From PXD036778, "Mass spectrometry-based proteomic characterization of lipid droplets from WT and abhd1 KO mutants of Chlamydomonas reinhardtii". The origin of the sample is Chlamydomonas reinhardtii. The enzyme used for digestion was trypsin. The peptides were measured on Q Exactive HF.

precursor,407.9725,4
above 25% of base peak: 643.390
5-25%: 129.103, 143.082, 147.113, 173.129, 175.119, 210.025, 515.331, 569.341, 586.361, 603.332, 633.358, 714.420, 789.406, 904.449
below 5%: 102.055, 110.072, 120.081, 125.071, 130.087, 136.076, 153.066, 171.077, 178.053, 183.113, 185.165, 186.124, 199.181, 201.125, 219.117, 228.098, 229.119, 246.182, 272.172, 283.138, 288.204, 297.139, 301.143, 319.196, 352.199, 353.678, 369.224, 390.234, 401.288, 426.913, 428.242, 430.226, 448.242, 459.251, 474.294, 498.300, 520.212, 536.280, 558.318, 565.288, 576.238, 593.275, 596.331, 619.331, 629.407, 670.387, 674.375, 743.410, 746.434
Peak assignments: imm. E (102.055), imm. H (110.072), y1-H2O (129.103), y1-NH3 (130.087), y1 (147.113), b2-CH4SO (183.113), y2-NH3 (201.125), a2 (219.117), y3 (319.196), y4-H2O (430.226), y4 (448.242), b5 (520.212), y5-H2O (558.318), y6 (633.358), y7 (746.434)
Call: M[+15.9949]VTGDHLLIGKETAK (strong, 90%)
Formula: C70H121N19O23S; Theoretical neutral mass: 1627.8603 Da; Error: +0.3 ppm; Explained intensity: 19%; Bonds covered: 6 of 14; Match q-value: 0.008; Neutral mass: 1627.861 Da; Residues the ladder does not order: M1-D5, H6-L8, G10-K11, T13-A14